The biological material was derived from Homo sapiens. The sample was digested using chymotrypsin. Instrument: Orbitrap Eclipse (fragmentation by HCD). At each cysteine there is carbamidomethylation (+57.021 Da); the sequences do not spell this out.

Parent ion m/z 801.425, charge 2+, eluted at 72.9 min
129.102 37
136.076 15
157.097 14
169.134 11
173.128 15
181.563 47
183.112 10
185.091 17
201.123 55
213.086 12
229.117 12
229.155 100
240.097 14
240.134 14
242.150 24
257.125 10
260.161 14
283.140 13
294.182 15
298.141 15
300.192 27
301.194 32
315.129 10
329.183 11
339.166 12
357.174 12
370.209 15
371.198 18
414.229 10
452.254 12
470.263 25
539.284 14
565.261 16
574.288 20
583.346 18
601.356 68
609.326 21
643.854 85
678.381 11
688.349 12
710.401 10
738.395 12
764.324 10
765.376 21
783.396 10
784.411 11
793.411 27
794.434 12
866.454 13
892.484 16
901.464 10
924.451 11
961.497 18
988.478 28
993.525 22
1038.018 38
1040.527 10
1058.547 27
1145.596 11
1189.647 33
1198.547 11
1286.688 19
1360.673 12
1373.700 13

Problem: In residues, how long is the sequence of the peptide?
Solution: Number of residues: 15.

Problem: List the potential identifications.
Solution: EVSPPVTVN(deam)GKTYPL (0.99)

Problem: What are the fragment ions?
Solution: imm Y (136.08), a2 (201.12), b2 (229.12), y2 (229.16), internal PPV (294.18), b3-H2O (298.14), internal VTV (300.19), b6 (609.33), y12(2+) (643.85), y6 (678.38), y7 (793.41), y8 (892.48), b9 (924.45), y9 (993.53), y11 (1189.65), y12 (1286.69), b13 (1373.70)

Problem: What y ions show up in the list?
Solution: y2, y6, y7, y8, y9, y11 and y12.

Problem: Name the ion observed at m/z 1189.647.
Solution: The peak at m/z 1189.647 belongs to y11, i.e. the last 11 residues (PVTVNGKTYPL), charge 1+.